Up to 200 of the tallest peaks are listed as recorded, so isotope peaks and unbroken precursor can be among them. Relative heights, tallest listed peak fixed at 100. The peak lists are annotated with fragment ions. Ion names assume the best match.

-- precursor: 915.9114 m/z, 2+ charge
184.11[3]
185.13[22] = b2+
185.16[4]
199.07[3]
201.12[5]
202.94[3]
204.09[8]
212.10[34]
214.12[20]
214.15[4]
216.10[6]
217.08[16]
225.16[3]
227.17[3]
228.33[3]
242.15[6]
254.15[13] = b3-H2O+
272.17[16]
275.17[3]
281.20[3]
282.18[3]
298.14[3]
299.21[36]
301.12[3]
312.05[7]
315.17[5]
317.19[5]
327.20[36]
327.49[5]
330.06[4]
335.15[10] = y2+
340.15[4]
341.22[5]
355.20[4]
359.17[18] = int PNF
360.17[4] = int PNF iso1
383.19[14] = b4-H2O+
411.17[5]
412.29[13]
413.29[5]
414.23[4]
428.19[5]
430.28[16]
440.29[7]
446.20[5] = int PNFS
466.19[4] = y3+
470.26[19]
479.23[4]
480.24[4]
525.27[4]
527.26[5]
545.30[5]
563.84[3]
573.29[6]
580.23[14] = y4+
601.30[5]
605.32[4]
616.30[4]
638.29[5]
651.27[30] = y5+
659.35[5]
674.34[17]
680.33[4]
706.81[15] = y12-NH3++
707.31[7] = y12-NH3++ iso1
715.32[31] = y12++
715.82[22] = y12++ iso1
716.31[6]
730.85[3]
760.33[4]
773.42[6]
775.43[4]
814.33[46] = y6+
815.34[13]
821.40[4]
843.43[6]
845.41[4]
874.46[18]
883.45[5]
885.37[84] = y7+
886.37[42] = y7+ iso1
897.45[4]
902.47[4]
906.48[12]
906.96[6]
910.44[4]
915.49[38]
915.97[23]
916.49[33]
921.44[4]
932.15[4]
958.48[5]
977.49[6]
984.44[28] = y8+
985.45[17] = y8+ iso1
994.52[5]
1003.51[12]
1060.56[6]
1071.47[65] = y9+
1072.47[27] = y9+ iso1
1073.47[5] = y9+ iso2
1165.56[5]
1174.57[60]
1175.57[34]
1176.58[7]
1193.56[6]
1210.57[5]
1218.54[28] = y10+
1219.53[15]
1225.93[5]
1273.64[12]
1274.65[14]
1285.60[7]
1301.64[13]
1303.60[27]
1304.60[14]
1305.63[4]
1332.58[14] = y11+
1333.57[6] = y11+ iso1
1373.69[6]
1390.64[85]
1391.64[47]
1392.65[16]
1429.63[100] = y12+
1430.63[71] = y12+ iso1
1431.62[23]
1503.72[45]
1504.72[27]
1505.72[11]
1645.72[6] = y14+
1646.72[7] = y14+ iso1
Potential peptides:
1) AISEPNFSVAYANMC[Carbamidomethyl]R via the M+1 peak: 0.90
Matched intensity: 40%
Cleavages seen: 12 of 15
Protein match: Eukaryotic translation initiation factor 4 gamma 1 (EIF4G1, Q04637)
Protein positions: 805-820
Protein's organism: Homo sapiens
Order not fixed by the main ion series: A1-I2, S3-E4, C15-R16

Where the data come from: Sample source (organism): Homo sapiens. The sample: material: cell lysate tryptic digest; method: 1D RP UHPLC-MS/MS, 480 min gradient. Peptides were produced with trypsin as the protease. Fragmentation used: HCD.